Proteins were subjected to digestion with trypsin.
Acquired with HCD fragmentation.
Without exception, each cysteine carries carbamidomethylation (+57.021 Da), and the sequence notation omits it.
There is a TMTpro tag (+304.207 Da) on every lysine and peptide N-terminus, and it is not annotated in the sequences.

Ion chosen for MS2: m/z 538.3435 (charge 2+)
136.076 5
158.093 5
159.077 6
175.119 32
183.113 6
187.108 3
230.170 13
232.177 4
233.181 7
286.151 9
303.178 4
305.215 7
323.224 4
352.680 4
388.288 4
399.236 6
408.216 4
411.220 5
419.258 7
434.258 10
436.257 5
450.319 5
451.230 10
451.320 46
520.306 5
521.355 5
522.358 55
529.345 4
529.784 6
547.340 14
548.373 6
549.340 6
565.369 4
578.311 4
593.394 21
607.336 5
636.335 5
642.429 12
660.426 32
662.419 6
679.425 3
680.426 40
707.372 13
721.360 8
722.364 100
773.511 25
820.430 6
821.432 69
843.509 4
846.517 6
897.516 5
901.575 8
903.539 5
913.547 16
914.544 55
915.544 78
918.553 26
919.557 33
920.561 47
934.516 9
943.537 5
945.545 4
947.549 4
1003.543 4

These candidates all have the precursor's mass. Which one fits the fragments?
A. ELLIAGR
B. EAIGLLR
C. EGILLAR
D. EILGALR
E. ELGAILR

ELLIAGR (A). b and y ions with a match: 9 for A, 4 for B, 4 for C, 7 for D and 6 for E.

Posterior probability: 95%
Fragment matches:
158.093	y1-NH3
175.119	y1
286.151	y3-NH3
303.178	y3
305.215	whole tag
399.236	y4-NH3
434.258	b1
529.345	y5
547.340	b2
642.429	y6
660.426	b3
773.511	b4
901.575	b6